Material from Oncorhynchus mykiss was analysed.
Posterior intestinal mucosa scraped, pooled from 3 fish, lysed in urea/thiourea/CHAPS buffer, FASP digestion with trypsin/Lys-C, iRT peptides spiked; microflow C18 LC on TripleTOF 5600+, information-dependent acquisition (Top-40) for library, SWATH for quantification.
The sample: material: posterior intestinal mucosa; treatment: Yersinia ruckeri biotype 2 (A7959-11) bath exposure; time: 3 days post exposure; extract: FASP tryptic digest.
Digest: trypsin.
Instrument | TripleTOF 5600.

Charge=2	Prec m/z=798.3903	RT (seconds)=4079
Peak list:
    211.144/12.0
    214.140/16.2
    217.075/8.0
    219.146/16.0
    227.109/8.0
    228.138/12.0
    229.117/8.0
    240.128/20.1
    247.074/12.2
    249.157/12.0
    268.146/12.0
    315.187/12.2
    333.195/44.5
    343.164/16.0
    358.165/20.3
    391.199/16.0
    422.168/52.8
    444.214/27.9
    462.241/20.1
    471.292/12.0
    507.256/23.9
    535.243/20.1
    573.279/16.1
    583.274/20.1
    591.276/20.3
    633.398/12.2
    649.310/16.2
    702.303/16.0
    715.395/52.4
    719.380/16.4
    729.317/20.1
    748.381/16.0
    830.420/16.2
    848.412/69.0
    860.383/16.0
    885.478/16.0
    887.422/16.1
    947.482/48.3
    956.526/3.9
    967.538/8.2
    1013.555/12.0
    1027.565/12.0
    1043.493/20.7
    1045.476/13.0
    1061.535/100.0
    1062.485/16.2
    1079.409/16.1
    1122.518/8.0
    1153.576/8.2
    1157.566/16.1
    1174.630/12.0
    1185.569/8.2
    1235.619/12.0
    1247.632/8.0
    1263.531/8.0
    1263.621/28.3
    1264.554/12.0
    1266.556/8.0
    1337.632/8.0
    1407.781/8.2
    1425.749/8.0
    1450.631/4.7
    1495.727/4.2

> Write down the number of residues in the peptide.
Residues: 12.

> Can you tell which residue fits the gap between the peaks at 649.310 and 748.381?
Delta = 99.071; match: valine (V) (residue mass 99.068).

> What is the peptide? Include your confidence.
[Gln->pyro-Glu]-QFYINVEKEEWK (prob. 0.99)

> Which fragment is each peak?
228.14 internal IN, 315.19 y2-18, 333.20 y2, 343.16 internal NVE, 391.20 internal YIN, 422.17 b3, 462.24 y3, 573.28 y4-18, 591.28 y4, 649.31 b5, 719.38 y5, 748.38 b6, 830.42 y6-18, 848.41 y6, 860.38 b7-17, 947.48 y7, 1061.54 y8, 1157.57 y9-17, 1174.63 y9, 1263.62 b10

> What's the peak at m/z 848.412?
m/z 848.412 corresponds to y6, i.e. the last 6 residues (EKEEWK), charge 1+.

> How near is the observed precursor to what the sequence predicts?
Theoretical m/z = 798.3907, thus error = -0.4 ppm.

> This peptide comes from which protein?
RNA helicase (LOC110500376, A0A8C7NTU3), residues 273 to 284; number of other genes with the same peptide: 5.

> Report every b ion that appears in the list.
b3, b5, b6 and b10.